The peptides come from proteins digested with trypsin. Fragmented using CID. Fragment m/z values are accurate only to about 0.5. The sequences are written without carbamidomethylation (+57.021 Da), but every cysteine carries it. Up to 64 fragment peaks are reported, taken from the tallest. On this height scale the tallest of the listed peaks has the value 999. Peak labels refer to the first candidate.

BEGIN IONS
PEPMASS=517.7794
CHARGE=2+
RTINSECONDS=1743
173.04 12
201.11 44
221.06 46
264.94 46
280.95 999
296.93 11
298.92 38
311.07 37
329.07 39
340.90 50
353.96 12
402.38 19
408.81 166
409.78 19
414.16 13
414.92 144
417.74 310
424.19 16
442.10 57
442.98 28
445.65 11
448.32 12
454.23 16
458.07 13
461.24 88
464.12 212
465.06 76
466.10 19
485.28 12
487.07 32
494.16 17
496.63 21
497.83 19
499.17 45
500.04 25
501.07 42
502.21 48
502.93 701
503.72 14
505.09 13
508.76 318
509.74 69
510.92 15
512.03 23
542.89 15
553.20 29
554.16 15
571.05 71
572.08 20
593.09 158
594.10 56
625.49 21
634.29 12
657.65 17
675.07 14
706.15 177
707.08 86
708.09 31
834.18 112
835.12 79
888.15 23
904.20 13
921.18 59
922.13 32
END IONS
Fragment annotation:
b2+ 201.11
b3-H2O+ 311.07
b3+ 329.07
y7-H2O++ 408.81
y7++ 417.74
b4+ 442.10
y8++ 461.24
y4+ 464.12
y4+ iso1 465.06
p-H2O++ 508.76
b5-H2O+ 553.20
b5+ 571.05
b5+ iso1 572.08
y5+ 593.09
y5+ iso1 594.10
y6+ 706.15
y6+ iso1 707.08
y7+ 834.18
b8+ 888.15
y8+ 921.18
y8+ iso1 922.13
Best candidate: ISQLEPGYK
Match probability: 0.99
PTMs: none | Mass error: -0.2 ppm | Observed mass: 1033.544 Da